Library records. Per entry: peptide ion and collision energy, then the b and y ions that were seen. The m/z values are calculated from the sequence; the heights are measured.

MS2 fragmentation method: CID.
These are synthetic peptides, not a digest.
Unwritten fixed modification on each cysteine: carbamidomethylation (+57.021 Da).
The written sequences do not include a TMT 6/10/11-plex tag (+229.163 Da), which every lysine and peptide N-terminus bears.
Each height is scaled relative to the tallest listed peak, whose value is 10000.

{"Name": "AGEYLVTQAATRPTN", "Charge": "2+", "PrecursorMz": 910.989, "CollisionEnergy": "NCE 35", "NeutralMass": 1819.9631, "peaks": [[301.207,597,"b1"],[331.161,597,"y3"],[358.229,746,"b2"],[487.262,3879,"y4"],[588.310,448,"y5"],[650.335,4478,"b4"],[659.347,1493,"y6"],[730.384,1343,"y7"],[732.378,1343,"y13^2+"],[745.912,8955,"b12^2+"],[760.889,298,"y14^2+"],[763.419,5522,"b5"],[794.438,1045,"b13^2+"],[844.962,6865,"b14^2+"],[858.443,746,"y8"],[862.487,10000,"b6"],[959.490,2837,"y9"],[963.535,1642,"b7"],[1058.559,3284,"y10"],[1091.593,1045,"b8"],[1162.631,1940,"b9"],[1171.643,1791,"y11"],[1233.668,1343,"b10"],[1334.706,3135,"y12"],[1463.749,448,"y13"],[1490.816,895,"b12"],[1520.770,1194,"y14"]]}

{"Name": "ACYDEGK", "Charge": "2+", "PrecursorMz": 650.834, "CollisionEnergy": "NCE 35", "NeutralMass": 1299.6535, "peaks": [[301.207,1400,"b1"],[339.187,100,"y4^2+"],[376.276,1500,"y1"],[433.297,4800,"y2"],[461.238,1200,"b2"],[500.734,200,"y6^2+"],[562.340,9102,"y3"],[624.301,1400,"b3"],[677.367,1700,"y4"],[739.328,10000,"b4"],[840.430,1500,"y5"],[868.371,2700,"b5"],[925.392,500,"b6"],[1000.461,2100,"y6"]]}

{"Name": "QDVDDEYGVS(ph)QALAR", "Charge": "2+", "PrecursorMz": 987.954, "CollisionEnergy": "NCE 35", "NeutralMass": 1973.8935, "peaks": [[358.229,700,"b1"],[359.240,700,"y3"],[430.277,700,"y4"],[441.216,200,"y8^2+"],[473.256,6499,"b2"],[558.336,1400,"y5"],[572.324,900,"b3"],[587.269,200,"y10^2+"],[644.782,400,"y11^2+"],[687.351,4199,"b4"],[702.296,1000,"y12^2+"],[725.334,1000,"y6"],[751.830,500,"y13^2+"],[802.378,6499,"b5"],[809.343,1000,"y14^2+"],[824.403,600,"y7"],[881.424,3799,"y8"],[931.421,10000,"b6"],[1044.487,800,"y9"],[1094.484,1899,"b7"],[1151.505,700,"b8"],[1173.530,900,"y10"],[1250.574,1400,"b9"],[1288.557,1100,"y11"],[1403.584,300,"y12"],[1502.652,1801,"y13"],[1545.631,100,"b11"],[1616.668,300,"b12"],[1617.679,300,"y14"],[1729.752,200,"b13"],[1800.789,600,"b14"]]}

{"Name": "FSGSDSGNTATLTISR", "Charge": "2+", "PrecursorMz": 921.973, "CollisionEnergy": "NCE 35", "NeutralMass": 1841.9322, "peaks": [[375.235,600,"y3"],[377.239,700,"b1"],[431.753,200,"y8^2+"],[464.271,1000,"b2"],[476.283,900,"y4"],[488.775,100,"y9^2+"],[521.292,1000,"b3"],[560.801,200,"y11^2+"],[589.367,1000,"y5"],[608.324,700,"b4"],[618.315,1000,"y12^2+"],[661.831,1400,"y13^2+"],[690.414,600,"y6"],[723.351,9902,"b5"],[733.858,500,"y15^2+"],[761.452,1000,"y7"],[810.383,900,"b6"],[862.499,1200,"y8"],[867.405,2000,"b7"],[976.542,1000,"y9"],[981.448,800,"b8"],[1033.564,1100,"y10"],[1082.495,300,"b9"],[1120.596,10000,"y11"],[1153.532,1200,"b10"],[1235.623,800,"y12"],[1254.580,800,"b11"],[1322.655,600,"y13"],[1367.664,600,"b12"],[1379.676,1400,"y14"],[1466.708,3101,"y15"],[1468.712,500,"b13"],[1581.796,400,"b14"],[1668.828,600,"b15"]]}

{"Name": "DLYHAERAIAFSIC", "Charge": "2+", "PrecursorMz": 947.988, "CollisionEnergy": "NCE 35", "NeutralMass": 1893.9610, "peaks": [[345.197,2100,"b1"],[379.165,100,"y3"],[458.281,1000,"b2"],[469.250,100,"y8^2+"],[526.233,100,"y4"],[557.796,500,"b7^2+"],[593.314,800,"b8^2+"],[597.270,200,"y5"],[621.345,1600,"b3"],[637.819,100,"y11^2+"],[649.856,1100,"b9^2+"],[685.375,3401,"b10^2+"],[710.354,200,"y6"],[719.351,600,"y12^2+"],[758.403,4800,"b4"],[781.391,300,"y7"],[802.425,6001,"b12^2+"],[829.441,600,"b5"],[858.967,10000,"b13^2+"],[937.492,800,"y8"],[958.483,700,"b6"],[1066.535,900,"y9"],[1114.584,500,"b7"],[1137.572,1400,"y10"],[1185.621,400,"b8"],[1274.631,2100,"y11"],[1298.705,1100,"b9"],[1369.743,800,"b10"],[1437.694,700,"y12"],[1516.811,300,"b11"],[1550.778,1600,"y13"],[1603.843,100,"b12"],[1716.927,400,"b13"]]}

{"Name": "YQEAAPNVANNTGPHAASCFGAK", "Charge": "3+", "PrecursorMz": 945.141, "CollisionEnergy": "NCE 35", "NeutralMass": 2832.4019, "peaks": [[376.276,3374,"y1"],[393.234,875,"b1"],[406.220,250,"y5^2+"],[447.313,1000,"y2"],[485.255,125,"y7^2+"],[504.334,2876,"y3"],[520.773,375,"y8^2+"],[521.292,1500,"b2"],[589.303,1250,"y9^2+"],[637.829,3374,"y10^2+"],[650.335,3750,"b3"],[651.403,3000,"y4"],[666.340,2125,"y11^2+"],[716.864,3250,"y12^2+"],[721.372,4624,"b4"],[773.885,2375,"y13^2+"],[792.409,9751,"b5"],[811.433,3125,"y5"],[830.907,2250,"y14^2+"],[866.425,3250,"y15^2+"],[889.462,5000,"b6"],[897.442,9126,"b15^2+"],[898.465,8623,"y6"],[915.960,2625,"y16^2+"],[932.961,2500,"b16^2+"],[968.479,5000,"b17^2+"],[969.503,10000,"y7"],[972.981,625,"y17^2+"],[1003.505,3625,"b7"],[1011.995,750,"b18^2+"],[1021.507,6123,"y18^2+"],[1040.540,6626,"y8"],[1057.026,1375,"y19^2+"],[1092.545,625,"y20^2+"],[1102.573,3125,"b8"],[1157.066,750,"y21^2+"],[1165.545,1500,"b20^2+"],[1173.610,2749,"b9"],[1177.599,1000,"y9"],[1194.055,625,"b21^2+"],[1221.095,1250,"y22^2+"],[1274.651,2250,"y10"],[1287.653,2125,"b10"],[1331.673,3999,"y11"],[1401.696,1875,"b11"],[1432.720,1000,"y12"],[1502.744,1250,"b12"],[1546.763,625,"y13"],[1559.765,2000,"b13"],[1660.806,875,"y14"],[1731.843,1375,"y15"]]}